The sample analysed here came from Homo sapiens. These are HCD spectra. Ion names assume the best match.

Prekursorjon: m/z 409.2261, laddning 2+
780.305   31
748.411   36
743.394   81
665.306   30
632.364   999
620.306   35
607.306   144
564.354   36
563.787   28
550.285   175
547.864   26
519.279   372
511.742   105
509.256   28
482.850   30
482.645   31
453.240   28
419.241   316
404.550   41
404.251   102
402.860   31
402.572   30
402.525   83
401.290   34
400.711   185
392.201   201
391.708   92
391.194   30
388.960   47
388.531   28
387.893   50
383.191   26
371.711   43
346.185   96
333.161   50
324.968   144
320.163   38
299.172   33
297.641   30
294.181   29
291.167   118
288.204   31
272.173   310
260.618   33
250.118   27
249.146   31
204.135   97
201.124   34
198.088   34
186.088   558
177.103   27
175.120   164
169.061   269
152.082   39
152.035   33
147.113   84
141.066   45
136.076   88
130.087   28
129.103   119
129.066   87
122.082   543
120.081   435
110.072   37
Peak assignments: y1 +K at 147.113, y2 +G at 204.135, y3 +S at 291.167, y4 +L at 404.251, y5 +D at 519.279, y6 +L at 632.364, b2 +GQ at 186.088, b3 +L at 299.172, y1-H2O at 129.103, y1-NH3 at 130.087, y7-NH3 at 743.394, y7-H2O++ at 371.711, b2-NH3 at 169.061, precursor-NH3++ at 400.711, internal LS at 201.124
Peptide: GQLDLSGK (very high)
Calculated monoisotopic mass: 816.4341 Da
Mass error: +4.3 ppm
Measured neutral mass: 816.438 Da
Stretches of unproven order: G1-Q2